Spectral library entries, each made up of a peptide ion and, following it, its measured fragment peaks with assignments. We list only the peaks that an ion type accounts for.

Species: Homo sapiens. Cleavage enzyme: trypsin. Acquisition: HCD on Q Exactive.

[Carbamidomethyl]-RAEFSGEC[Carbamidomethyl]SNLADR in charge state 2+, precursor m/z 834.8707
158.092; 9 <y1-NH3>,
175.119; 100 <y1>,
214.130; 5 <b1>,
273.120; 9 <y2-NH3>,
285.166; 4 <b2>,
290.145; 6 <y2>,
344.156; 11 <y3-NH3>,
361.182; 7 <y3>,
386.214; 6 <a3>,
414.208; 18 <b3>,
417.689; 4 <b7^2>,
474.269; 7 <y4>,
561.277; 7 <b4>,
571.284; 6 <y5-NH3>,
588.309; 4 <y5>,
648.307; 6 <b5>,
654.786; 6 <b11^2>,
675.341; 6 <y6>,
705.332; 4 <b6>,
817.355; 6 <b7-NH3>,
825.866; 22 <prec-H2O^2>,
826.365; 35 <prec-NH3^2>,
994.397; 5 <b8>,
1021.431; 13 <y9>,
1081.439; 4 <b9>,
1108.469; 16 <y10>,
1195.485; 14 <b10>,
1255.538; 19 <y11>,
1280.572; 6 <a11>,
1308.564; 5 <b11>,
1379.607; 6 <b12>,
1384.587; 11 <y12>,
1455.616; 16 <y13>,
1494.627; 49 <b13>
Confidence: 85%

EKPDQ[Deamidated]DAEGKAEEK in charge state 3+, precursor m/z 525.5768
129.102; 100 <y1-H2O>,
130.087; 7 <y1-NH3>,
147.113; 10 <y1>,
173.092; 5 <int AE-CO>,
185.092; 8 <int PD-CO>,
186.124; 3 <int GK>,
201.087; 4 <int AE>,
213.087; 17 <int PD>,
240.134; 40 <b2-H2O>,
245.077; 3 <int DQ[Deamidated]>,
258.145; 12 <b2>,
276.155; 12 <y2>,
331.179; 5 <y6^2>,
342.129; 8 <int PDQ[Deamidated]>,
360.104; 3 <int DQ[Deamidated]D>,
386.203; 4 <int AEGK>,
386.696; 3 <y7-H2O^2>,
387.190; 4 <y3-H2O>,
405.199; 2 <y3>,
431.221; 3 <y8^2>,
439.866; 4 <y12^3>,
457.156; 13 <int PDQ[Deamidated]D>,
476.235; 13 <y4>,
519.574; 6 <prec-H2O^3>,
528.195; 5 <int PDQ[Deamidated]DA>,
544.253; 4 <y10-H2O^2>,
553.251; 4 <y10^2>,
604.332; 3 <y5>,
610.766; 7 <y11^2>,
650.287; 7 <b12^2>,
657.238; 3 <int PDQ[Deamidated]DAE>,
659.294; 47 <y12^2>,
661.352; 16 <y6>,
696.283; 4 <b6-H2O>,
767.323; 3 <b7-H2O>,
772.381; 3 <y7-H2O>,
790.394; 8 <y7>,
861.435; 9 <y8>,
976.459; 8 <y9>,
1105.496; 7 <y10>,
1220.524; 10 <y11>
Confidence: 99%

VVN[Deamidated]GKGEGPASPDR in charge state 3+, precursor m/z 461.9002
158.092; 7 <y1-NH3>,
171.149; 100 <a2>,
175.119; 95 <y1>,
186.124; 18 <int GK>,
199.144; 20 <b2>,
272.137; 6 <y2-H2O>,
290.146; 22 <y2>,
301.151; 8 <int N[Deamidated]GK>,
358.170; 10 <int N[Deamidated]GKG>,
370.171; 12 <y3-NH3>,
372.188; 8 <int GKGE>,
387.199; 41 <y3>,
474.231; 20 <y4>,
507.256; 18 <y10^2>,
535.766; 21 <y11^2>,
545.269; 14 <y5>,
584.272; 10 <y12-H2O^2>,
584.771; 12 <y12-NH3^2>,
593.279; 51 <y12^2>,
642.320; 33 <y6>,
642.812; 15 <y13^2>,
699.342; 66 <y7>,
828.384; 15 <y8>,
885.406; 77 <y9>
Confidence: 99%